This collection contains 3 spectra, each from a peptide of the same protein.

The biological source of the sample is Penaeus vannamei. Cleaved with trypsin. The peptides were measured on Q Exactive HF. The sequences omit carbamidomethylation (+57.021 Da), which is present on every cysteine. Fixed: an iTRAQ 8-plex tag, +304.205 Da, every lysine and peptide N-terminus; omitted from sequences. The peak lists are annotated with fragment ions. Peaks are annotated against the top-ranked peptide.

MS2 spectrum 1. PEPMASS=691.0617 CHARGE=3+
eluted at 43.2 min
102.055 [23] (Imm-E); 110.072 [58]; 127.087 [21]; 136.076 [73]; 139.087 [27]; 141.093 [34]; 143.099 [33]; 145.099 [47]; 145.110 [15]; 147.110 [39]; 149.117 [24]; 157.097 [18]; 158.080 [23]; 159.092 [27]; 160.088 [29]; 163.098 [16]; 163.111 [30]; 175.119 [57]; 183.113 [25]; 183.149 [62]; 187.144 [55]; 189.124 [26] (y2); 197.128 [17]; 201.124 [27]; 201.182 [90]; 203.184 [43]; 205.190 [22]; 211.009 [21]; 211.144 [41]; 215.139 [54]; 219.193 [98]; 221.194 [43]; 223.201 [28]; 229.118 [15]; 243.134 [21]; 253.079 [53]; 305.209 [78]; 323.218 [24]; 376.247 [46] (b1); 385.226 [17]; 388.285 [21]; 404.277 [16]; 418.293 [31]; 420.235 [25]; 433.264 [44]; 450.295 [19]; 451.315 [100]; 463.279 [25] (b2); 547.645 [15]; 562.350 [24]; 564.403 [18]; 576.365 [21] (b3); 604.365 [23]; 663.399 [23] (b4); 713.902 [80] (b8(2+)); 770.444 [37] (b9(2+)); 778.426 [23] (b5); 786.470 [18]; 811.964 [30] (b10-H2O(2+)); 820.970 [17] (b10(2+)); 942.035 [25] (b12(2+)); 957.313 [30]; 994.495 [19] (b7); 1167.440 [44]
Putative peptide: ASLSDTDKITLEVA, 0.99

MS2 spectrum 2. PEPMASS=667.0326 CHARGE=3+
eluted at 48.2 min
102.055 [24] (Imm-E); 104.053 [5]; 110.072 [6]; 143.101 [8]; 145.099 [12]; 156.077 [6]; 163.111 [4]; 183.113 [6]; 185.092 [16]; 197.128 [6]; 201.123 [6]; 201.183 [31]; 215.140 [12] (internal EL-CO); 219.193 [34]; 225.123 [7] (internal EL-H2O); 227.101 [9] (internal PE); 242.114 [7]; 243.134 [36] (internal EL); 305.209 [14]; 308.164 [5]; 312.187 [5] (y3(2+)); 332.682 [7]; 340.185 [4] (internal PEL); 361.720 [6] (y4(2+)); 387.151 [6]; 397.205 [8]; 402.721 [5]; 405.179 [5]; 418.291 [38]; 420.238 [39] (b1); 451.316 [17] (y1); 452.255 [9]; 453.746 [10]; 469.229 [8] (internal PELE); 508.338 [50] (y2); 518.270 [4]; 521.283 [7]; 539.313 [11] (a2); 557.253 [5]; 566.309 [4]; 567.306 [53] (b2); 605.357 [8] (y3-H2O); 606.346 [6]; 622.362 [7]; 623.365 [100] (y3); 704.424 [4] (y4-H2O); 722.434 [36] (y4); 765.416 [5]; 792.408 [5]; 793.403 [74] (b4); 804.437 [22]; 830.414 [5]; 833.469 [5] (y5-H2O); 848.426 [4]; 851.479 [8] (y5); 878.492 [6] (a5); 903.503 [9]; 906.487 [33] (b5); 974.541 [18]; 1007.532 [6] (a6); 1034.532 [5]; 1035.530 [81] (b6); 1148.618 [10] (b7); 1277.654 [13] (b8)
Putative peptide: DFPELELEVN[+0.9840]GK, 0.99

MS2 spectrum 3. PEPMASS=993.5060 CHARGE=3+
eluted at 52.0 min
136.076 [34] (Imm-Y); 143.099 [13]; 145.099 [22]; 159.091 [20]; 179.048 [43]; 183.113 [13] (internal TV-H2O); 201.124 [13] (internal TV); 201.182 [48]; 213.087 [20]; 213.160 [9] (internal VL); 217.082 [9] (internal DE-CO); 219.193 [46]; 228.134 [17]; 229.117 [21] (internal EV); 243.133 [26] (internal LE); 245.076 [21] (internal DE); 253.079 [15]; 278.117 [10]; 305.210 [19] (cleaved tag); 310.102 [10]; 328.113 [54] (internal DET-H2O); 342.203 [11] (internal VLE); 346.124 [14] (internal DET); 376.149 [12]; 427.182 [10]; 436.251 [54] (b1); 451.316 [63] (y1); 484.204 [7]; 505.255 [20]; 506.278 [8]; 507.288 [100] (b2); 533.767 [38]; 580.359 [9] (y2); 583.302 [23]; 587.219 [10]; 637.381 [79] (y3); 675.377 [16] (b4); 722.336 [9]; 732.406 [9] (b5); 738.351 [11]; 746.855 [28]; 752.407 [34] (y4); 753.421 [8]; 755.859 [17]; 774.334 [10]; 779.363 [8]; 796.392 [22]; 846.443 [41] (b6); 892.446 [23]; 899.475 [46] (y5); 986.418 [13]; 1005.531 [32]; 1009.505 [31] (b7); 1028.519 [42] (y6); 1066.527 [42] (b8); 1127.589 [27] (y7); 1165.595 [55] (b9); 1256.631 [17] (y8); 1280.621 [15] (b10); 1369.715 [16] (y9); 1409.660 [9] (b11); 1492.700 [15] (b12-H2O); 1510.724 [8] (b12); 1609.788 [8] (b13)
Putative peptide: MAPAGNYGVDETVLEVEFDGEK, 0.99

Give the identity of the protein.
H(+)-transporting two-sector ATPase (C7M84_024581, A0A3R7MHZ7).

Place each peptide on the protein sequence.
MAPAGNYGVDETVLEVEFDGEK (146-167), DFPELELEVNGK (257-268), ASLSDTDKITLEVA (466-479).

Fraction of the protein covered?
The peptides cover 48 of the 584 residues, i.e. 8%.